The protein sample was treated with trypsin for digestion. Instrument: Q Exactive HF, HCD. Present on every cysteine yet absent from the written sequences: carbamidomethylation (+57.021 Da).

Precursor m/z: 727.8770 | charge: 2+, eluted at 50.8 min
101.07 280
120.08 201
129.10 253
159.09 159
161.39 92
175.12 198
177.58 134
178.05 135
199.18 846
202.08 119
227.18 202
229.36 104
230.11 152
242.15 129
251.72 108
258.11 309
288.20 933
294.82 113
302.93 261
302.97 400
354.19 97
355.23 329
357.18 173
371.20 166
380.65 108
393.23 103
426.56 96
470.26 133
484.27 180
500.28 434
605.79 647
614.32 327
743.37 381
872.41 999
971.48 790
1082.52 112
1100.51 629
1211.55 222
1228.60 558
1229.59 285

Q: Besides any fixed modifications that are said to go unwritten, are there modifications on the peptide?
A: Modifications to report: none.

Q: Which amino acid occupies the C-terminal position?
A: Arginine (R)

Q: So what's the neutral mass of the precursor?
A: 1453.739 Da, obtained as 2 × (m/z − 1.00728).

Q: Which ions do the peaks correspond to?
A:
  175.12 y1 +R
  288.20 y2 +L
  500.28 y4 +PD
  614.32 y5 +N
  743.37 y6 +E
  872.41 y7 +E
  971.48 y8 +V
  1100.51 y9 +E
  1228.60 y10 +Q
  227.18 b2 +II
  355.23 b3 +Q
  484.27 b4 +E
  1082.52 y9-H2O
  1211.55 y10-NH3
  605.79 y10-H2O(2+)
  199.18 a2
  230.11 internal QE-CO
  242.15 internal IQ
  258.11 internal QE
  357.18 internal QEV
  371.20 internal IQE
  470.26 internal IQEV
  101.07 Q immonium

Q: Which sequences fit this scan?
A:
* IIQEVEENPDLR, 99%

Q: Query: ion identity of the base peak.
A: Peak at m/z 872.41, assigned y7: the last 7 residues (EENPDLR), charge 1+.